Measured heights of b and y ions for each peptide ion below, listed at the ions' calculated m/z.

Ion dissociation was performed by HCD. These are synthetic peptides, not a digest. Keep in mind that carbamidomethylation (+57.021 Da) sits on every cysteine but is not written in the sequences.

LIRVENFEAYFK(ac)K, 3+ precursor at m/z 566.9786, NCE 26
147.113[40] y1,
227.175[30] b2,
314.179[120] y4 2+,
317.218[160] y2,
349.697[30] y5 2+,
363.219[100] b6 2+,
383.277[50] b3,
436.753[140] b7 2+,
464.287[390] y3,
482.345[20] b4,
487.753[50] y7 2+,
501.274[110] b8 2+,
536.793[40] b9 2+,
611.388[140] b5,
627.350[500] y4,
698.387[999] y5,
725.430[579] b6,
736.880[120] y11 2+,
793.422[40] y12 2+,
827.430[330] y6,
872.499[390] b7,
974.498[30] y7,
1001.541[170] b8,
1072.579[130] b9

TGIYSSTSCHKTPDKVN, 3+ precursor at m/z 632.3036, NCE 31
133.061[40] y1,
159.076[150] b2,
232.129[20] y2,
272.160[310] b3,
360.224[50] y3,
435.224[30] b4,
475.251[10] y4,
549.772[20] y9 2+,
572.304[140] y5,
593.288[50] y10 2+,
643.812[80] y11 2+,
673.352[80] y6,
687.328[240] y12 2+,
730.844[659] y13 2+,
801.446[40] y7,
812.375[999] y14 2+,
832.391[20] b15 2+,
868.917[70] y15 2+,
897.428[80] y16 2+,
938.505[20] y8

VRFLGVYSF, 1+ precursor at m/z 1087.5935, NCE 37
166.086[200] y1,
253.118[300] y2,
256.177[999] b2,
403.245[350] b3,
416.182[150] y3,
516.329[150] b4,
573.351[450] b5,
672.419[200] b6,
835.482[350] b7,
922.515[300] b8,
988.525[200] y8

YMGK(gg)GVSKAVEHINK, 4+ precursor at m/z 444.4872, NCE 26
147.113[40] y1,
256.153[20] y4 2+,
261.156[50] y2,
295.111[100] b2,
342.529[30] y9 3+,
370.208[10] y6 2+,
374.240[40] y3,
394.559[20] y11 3+,
405.727[40] y7 2+,
467.903[20] b12 3+,
469.775[30] y8 2+,
475.272[380] y12 3+,
494.279[999] y13 3+,
511.299[50] y4,
513.291[140] y9 2+,
537.959[599] y14 3+,
543.612[10] b14 3+,
562.825[20] y10 2+,
568.300[10] b10 2+,
591.336[390] y11 2+,
594.270[10] b4,
640.341[70] y5,
701.351[20] b12 2+,
712.404[60] y12 2+,
739.410[40] y6,
740.915[70] y13 2+,
810.447[50] y7

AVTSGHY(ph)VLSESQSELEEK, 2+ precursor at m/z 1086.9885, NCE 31
171.113[100] b2,
276.155[430] y2,
405.198[340] y3,
518.282[559] y4,
553.273[549] b6,
612.768[110] b11 2+,
647.325[190] y5,
734.357[519] y6,
796.303[979] b7,
879.385[549] y14 2+,
895.371[889] b8,
907.896[380] y15 2+,
949.447[579] y8,
951.412[420] y16 2+,
1001.936[999] y17 2+,
1008.455[949] b9,
1078.490[889] y9,
1095.487[110] b10,
1165.522[899] y10,
1224.530[480] b11,
1278.606[589] y11,
1311.562[120] b12,
1377.674[490] y12,
1620.704[180] y13

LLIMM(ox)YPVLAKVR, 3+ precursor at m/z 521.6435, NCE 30
175.119[120] y1,
227.175[879] b2,
237.163[10] y4 2+,
274.187[60] y2,
293.705[40] y5 2+,
340.259[90] b3,
391.766[230] y7 2+,
402.282[100] y3,
471.300[20] b4,
546.815[500] y9 2+,
586.404[260] y5,
612.336[959] y10 2+,
618.335[30] b5,
668.878[779] y11 2+,
685.472[90] y6,
725.420[110] y12 2+,
781.399[50] b6,
782.525[999] y7,
878.451[50] b7,
945.588[370] y8,
1092.623[100] y9,
1223.664[30] y10

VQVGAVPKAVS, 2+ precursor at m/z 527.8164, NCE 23
106.050[80] y1,
205.118[40] y2,
228.134[999] b2,
327.203[360] b3,
384.224[50] b4,
414.253[30] y9 2+,
425.761[80] b9 2+,
455.261[100] b5,
478.282[70] y10 2+,
501.303[310] y5,
554.330[160] b6,
600.372[90] y6,
728.430[509] y8,
827.499[829] y9,
850.515[50] b9,
949.583[50] b10

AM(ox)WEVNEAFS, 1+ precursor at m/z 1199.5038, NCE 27
219.080[370] b2,
253.118[20] y2,
324.155[10] y3,
405.159[370] b3,
534.202[999] b4,
567.241[60] y5,
633.270[569] b5,
666.309[130] y6,
747.313[210] b6,
876.356[669] b7,
947.393[410] b8,
981.431[80] y8,
1094.461[180] b9